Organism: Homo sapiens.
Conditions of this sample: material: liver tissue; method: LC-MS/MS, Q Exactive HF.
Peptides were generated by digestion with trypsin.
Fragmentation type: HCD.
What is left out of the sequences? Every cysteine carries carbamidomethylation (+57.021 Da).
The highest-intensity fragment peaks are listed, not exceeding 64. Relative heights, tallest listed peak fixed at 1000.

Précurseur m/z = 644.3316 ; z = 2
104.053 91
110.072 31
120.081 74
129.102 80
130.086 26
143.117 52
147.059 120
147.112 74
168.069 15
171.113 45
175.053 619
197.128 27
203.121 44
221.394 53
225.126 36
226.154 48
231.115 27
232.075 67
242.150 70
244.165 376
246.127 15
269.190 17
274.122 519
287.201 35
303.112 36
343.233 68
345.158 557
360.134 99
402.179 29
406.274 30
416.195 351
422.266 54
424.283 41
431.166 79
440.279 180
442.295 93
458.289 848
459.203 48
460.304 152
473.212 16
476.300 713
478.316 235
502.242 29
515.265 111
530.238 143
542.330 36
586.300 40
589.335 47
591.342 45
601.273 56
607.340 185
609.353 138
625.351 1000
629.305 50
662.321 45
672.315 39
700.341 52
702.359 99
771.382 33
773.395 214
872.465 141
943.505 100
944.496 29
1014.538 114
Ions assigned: 147.112 [y1]; 244.165 [y2]; 343.233 [y3]; 542.330 [y5]; 702.359 [y6]; 773.395 [y7]; 872.465 [y8]; 943.505 [y9]; 1014.538 [y10]; 175.053 [b1]; 274.122 [b2]; 345.158 [b3]; 416.195 [b4]; 515.265 [b5]; 586.300 [b6]; 129.102 [y1-H2O]; 130.086 [y1-NH3]; 226.154 [y2-H2O]; 147.059 [a1]; 246.127 [a2]; 143.117 [int. VA-CO]; 171.113 [int. VA]; 197.128 [int. VP]; 232.075 [int. AC]; 242.150 [int. VAA]; 303.112 [int. ACA]; 360.134 [int. CAQ]; 402.179 [int. AVAC]; 459.203 [int. CAQV]; 104.053 [Imm-M]
Putative IDs:
1. (carb)-MVAAVACAQVPK [confident]
Chemical formula: C54H94N16O16S2
Error: +0.9 ppm
Matched intensity: 48%
Bond coverage: 10 of 11
Protein match: Methylcrotonoyl-CoA carboxylase beta chain, mitochondrial (MCCC2, Q9HCC0)
Position in protein: 425-436
Measured neutral mass: 1286.649 Da
Order not shown by the fragments: A8-Q9